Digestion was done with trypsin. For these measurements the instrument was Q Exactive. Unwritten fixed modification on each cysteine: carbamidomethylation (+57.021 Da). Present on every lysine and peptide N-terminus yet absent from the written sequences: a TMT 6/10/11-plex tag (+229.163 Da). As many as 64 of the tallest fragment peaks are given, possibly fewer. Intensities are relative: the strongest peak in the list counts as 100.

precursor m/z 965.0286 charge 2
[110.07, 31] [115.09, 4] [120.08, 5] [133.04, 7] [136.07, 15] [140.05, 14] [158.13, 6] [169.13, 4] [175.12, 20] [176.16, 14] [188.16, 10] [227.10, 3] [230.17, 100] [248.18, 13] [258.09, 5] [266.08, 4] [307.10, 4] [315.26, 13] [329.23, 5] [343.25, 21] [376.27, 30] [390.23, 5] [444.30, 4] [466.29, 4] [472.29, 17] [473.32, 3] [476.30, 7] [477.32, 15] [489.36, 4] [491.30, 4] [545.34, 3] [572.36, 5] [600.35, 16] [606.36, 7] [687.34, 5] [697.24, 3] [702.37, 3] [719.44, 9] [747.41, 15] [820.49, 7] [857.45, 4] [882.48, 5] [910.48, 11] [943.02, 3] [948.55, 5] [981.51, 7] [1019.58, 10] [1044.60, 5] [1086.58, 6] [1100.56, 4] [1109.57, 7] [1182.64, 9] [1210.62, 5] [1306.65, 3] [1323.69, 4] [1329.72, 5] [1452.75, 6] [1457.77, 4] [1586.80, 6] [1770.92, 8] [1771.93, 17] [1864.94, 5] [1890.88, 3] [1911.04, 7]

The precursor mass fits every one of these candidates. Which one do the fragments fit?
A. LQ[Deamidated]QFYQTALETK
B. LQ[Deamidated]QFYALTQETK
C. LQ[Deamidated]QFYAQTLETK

Best fit: C
b and y ions with a match: 17 for A, 17 for B and 20 for C.

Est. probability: 99%
Fragment ions:
m/z 120.08: imm F
m/z 136.07: imm Y
m/z 230.17: cleaved tag
m/z 315.26: a1
m/z 343.25: b1
m/z 376.27: y1
m/z 444.30: a2
m/z 472.29: b2
m/z 477.32: y2
m/z 572.36: a3
m/z 600.35: b3
m/z 606.36: y3
m/z 719.44: y4
m/z 747.41: b4
m/z 820.49: y5
m/z 882.48: a5
m/z 910.48: b5
m/z 948.55: y6
m/z 981.51: b6
m/z 1019.58: y7
m/z 1109.57: b7
m/z 1182.64: y8
m/z 1210.62: b8
m/z 1323.69: b9
m/z 1452.75: b10
m/z 1457.77: y10
m/z 1586.80: y11